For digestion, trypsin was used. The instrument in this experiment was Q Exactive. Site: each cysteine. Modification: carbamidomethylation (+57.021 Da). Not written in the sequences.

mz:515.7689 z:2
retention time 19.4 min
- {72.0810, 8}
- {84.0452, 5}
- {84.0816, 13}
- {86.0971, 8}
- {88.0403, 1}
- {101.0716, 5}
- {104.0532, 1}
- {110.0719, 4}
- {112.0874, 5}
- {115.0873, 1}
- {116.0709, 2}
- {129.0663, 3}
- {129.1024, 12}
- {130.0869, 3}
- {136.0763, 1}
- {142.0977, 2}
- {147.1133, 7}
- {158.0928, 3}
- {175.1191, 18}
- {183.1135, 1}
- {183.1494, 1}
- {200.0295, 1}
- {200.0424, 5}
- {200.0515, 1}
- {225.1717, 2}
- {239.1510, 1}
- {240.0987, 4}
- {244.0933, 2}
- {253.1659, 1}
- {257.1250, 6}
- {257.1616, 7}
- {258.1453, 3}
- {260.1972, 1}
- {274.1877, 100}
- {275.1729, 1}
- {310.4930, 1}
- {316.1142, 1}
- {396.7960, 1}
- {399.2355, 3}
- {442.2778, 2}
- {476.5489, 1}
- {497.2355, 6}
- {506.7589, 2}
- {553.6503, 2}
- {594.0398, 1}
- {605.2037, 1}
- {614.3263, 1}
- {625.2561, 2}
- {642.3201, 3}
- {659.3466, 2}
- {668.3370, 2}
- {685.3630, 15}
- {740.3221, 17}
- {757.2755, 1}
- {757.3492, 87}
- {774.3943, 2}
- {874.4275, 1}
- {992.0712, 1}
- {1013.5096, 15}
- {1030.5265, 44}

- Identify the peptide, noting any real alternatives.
  RLEDGADVR
Match probability: 0.98

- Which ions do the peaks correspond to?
  72.08,V immonium
84.05,E-H2O immonium
86.10,L/I immonium
88.04,D immonium
101.07,int(GA-CO)
112.09,R-NH3 immonium
129.07,int(GA)
158.09,y1-NH3+
175.12,y1+
244.09,int(DGA)
253.17,b2-NH3+
257.16,y2-NH3+
274.19,y2+
399.24,b3+
497.24,b4-NH3+
506.76,prec-H2O++
614.33,a6+
642.32,b6+
740.32,b7-NH3+
757.35,b7+
874.43,y8+
1030.53,prec+